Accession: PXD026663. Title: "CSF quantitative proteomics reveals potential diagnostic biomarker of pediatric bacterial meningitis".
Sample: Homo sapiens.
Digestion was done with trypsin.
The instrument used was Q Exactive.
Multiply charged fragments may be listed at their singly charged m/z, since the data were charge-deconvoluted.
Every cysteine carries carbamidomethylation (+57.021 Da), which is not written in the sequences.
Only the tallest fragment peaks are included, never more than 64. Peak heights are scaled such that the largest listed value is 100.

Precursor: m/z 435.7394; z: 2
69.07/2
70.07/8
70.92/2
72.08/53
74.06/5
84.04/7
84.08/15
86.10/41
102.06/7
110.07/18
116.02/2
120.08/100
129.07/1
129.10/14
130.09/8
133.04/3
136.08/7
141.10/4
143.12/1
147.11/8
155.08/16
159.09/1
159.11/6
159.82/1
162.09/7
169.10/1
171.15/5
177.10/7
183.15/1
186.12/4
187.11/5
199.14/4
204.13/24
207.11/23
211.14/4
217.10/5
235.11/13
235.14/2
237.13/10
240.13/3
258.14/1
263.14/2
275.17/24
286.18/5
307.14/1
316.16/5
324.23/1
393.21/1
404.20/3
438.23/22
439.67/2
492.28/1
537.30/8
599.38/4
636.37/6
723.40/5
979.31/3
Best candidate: SFVVQYK (fair, 70%); SFVVYQK (speculative, 20%)
The order of two neighbouring residues is in doubt.
What each peak is for the leading candidate:
- 72.08: immonium V
- 84.04: immonium Q-17
- 84.08: immonium K-17
- 120.08: immonium F
- 129.10: y1-18
- 130.09: y1-17
- 136.08: immonium Y
- 147.11: y1
- 171.15: int. VV-28
- 199.14: int. VV
- 207.11: a2
- 217.10: b2-18
- 235.11: b2
- 316.16: b3-18
- 438.23: y3
- 537.30: y4
- 636.37: y5